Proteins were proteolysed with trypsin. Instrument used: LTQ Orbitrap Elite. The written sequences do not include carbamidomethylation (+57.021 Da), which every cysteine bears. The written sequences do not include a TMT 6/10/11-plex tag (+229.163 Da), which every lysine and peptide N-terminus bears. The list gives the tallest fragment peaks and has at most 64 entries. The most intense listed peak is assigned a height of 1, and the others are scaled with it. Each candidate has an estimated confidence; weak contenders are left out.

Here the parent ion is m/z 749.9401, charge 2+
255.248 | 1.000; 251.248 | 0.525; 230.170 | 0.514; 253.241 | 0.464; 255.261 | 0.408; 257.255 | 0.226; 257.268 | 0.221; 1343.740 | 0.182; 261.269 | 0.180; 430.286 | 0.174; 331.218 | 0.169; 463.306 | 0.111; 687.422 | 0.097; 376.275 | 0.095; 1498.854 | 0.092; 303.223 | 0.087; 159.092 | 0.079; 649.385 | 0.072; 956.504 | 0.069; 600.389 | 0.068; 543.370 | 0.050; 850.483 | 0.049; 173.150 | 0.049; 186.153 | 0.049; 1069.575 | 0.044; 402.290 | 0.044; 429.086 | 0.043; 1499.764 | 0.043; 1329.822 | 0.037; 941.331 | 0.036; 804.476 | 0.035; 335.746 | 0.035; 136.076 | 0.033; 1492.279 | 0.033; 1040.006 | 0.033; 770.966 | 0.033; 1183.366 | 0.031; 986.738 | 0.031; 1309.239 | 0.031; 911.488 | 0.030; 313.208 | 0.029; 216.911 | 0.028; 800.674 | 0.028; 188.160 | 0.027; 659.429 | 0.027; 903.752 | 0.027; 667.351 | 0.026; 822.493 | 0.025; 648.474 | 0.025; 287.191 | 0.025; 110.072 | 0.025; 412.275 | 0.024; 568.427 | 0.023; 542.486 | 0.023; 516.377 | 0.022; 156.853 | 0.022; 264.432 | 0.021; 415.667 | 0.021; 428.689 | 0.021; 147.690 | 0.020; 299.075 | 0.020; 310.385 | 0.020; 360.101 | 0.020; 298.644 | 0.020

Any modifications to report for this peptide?
No, there is none to report.

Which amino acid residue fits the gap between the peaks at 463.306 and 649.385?
A difference of 186.079 is observed; it matches tryptophan (W), residue mass 186.079.

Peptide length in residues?
Residue count: 9.

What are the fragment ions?
376.28 y1, 463.31 y2, 649.39 y3, 956.50 y6, 1069.58 y7, 331.22 b1, 430.29 b2, 543.37 b3, 600.39 b4, 687.42 b5, 850.48 b6, 412.28 b2-H2O, 303.22 a1, 402.29 a2, 659.43 a5, 822.49 a6, 1498.85 precursor, 136.08 imm. Y, 159.09 imm. W, 230.17 tag ion

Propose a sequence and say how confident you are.
TVLGSYWSK
Reliability: almost certain
Alternatives: none

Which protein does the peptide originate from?
Phenazine biosynthesis like protein domain containing (A0A3Q2CSM0), residues 234 to 242; it is shared, with other genes numbering 1.

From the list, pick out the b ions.
b1, b2, b3, b4, b5 and b6.

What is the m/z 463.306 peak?
You are looking at y2 at m/z 463.306, which corresponds to the last 2 residues (SK), charge 1+.